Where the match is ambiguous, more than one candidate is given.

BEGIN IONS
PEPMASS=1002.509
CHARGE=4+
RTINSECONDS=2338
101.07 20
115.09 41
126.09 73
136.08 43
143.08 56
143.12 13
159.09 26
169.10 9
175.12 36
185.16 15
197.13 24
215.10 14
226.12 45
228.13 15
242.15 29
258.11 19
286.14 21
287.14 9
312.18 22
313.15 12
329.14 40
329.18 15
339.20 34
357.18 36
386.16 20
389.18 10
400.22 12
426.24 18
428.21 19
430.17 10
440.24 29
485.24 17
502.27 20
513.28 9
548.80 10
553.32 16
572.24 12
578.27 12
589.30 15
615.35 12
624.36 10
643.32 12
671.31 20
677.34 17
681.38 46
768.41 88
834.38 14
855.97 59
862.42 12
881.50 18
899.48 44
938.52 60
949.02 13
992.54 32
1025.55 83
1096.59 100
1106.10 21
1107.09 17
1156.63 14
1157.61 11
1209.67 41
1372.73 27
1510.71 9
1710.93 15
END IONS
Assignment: AAVDAGWYPHTNQVGQTGK[Acetyl]SVSPQLYIASGISGAIQHR (prob. 99%)
PTMs: acetylation on K19
Formula: C177H272N52O55
Calculated mass: 4006.0086 Da
Intensity explained: 87%
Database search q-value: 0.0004
From protein: Electron transfer flavoprotein, alpha subunit (SCO1081, Q9K418)
Residues: 235-272
Species: Streptomyces coelicolor
Order not shown by the fragments: P9-V14, G15-Q16, G18-K19, P23-L25
Annotation: 101.07 Q immonium | 115.09 a2 | 126.09 K(ac)-NH3 immonium | 136.08 Y immonium | 143.08 b2 | 143.12 K(ac) immonium | 159.09 W immonium | 175.12 y1 | 215.10 internal VD | 226.12 internal PQ | 228.13 internal QV | 242.15 b3 | 286.14 internal AVD | 287.14 internal GQT | 312.18 y2 | 329.18 a4 | 339.20 internal PQL | 357.18 b4 | 400.22 a5 | 426.24 internal SPQL | 428.21 b5 | 430.17 internal DAGW | 440.24 y3 | 485.24 b6 | 502.27 internal PQLY | 513.28 y10(2+) | 548.80 y11(2+) | 553.32 y4 | 578.27 internal PHTNQ | 615.35 internal PQLYI | 624.36 y5 | 643.32 a7 | 671.31 b7 | 677.34 internal PHTNQV | 681.38 y6 | 768.41 y7 | 834.38 b8 | 855.97 y16(2+) | 881.50 y8 | 899.48 y17(2+) | 938.52 y9 | 949.02 y18(2+) | 992.54 y19(2+) | 1025.55 y10 | 1096.59 y11 | 1106.10 y21(2+) | 1156.63 y22(2+) | 1209.67 y12 | 1372.73 y13 | 1510.71 b14 | 1710.93 y16

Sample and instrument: Sample source (organism): Streptomyces coelicolor. Experimental condition: strain: M145; material: mycelium cells; medium: TSB with 50 mM glucose; time: log phase, 2 days. The proteins had been digested by trypsin. MS/MS on Q Exactive HF-X, fragmentation by HCD.